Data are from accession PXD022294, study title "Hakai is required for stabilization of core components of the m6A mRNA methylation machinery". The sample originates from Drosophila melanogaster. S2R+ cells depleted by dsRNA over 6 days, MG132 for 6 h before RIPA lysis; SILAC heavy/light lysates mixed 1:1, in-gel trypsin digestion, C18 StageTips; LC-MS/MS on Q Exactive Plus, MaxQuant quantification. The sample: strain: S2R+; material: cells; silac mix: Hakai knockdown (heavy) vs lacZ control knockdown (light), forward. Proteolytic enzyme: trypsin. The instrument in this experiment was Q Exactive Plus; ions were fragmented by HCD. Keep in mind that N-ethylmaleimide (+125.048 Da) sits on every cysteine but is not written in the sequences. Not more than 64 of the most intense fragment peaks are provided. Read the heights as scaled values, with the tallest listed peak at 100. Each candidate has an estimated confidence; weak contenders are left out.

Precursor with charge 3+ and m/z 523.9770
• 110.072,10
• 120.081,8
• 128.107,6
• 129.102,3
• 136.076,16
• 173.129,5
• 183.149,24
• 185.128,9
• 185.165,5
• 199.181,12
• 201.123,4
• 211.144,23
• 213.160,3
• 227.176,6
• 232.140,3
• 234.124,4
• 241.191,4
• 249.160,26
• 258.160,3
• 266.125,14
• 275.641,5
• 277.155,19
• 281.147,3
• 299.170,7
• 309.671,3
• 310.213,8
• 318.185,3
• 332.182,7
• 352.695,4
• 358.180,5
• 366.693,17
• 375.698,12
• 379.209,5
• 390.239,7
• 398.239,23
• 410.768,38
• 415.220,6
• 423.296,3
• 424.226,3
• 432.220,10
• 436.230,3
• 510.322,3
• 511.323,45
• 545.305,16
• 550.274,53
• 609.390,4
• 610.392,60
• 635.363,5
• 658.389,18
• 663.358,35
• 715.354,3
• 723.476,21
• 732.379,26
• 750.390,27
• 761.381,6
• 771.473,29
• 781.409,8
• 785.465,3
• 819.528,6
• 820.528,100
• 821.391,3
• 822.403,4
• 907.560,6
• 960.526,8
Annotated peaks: 110.072 is immonium H, 173.129 is LS-CO internal, 183.149 is PL-CO internal, 185.128 is y1, 185.165 is LV-CO internal, 201.123 is LS internal, 211.144 is PL internal, 213.160 is LV internal, 266.125 is b2, 275.641 is b5++, 299.170 is y2, 310.213 is PLV internal, 332.182 is b6++, 366.693 is b7-H2O++, 375.698 is b7++, 379.209 is b3, 398.239 is y3, 410.768 is y7++, 415.220 is b8-H2O++, 423.296 is PLVL internal, 424.226 is b8++, 436.230 is b4, 511.323 is y4, 550.274 is b5, 610.392 is y5, 635.363 is a6, 663.358 is b6, 723.476 is y6, 732.379 is b7-H2O, 750.390 is b7, 785.465 is precursor++, 820.528 is y7, 907.560 is y8, 960.526 is b9
Interpretation: HQLGNLSPLVLVNR[+10.0083]
Probability: 0.99
PTMs: a heavy SILAC label on R14; Monoisotopic mass: 1568.9026 Da; Precursor mass error: +4.2 ppm; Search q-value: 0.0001; Precursor neutral mass: 1568.909 Da; Order not fixed by the main ion series: H1-Q2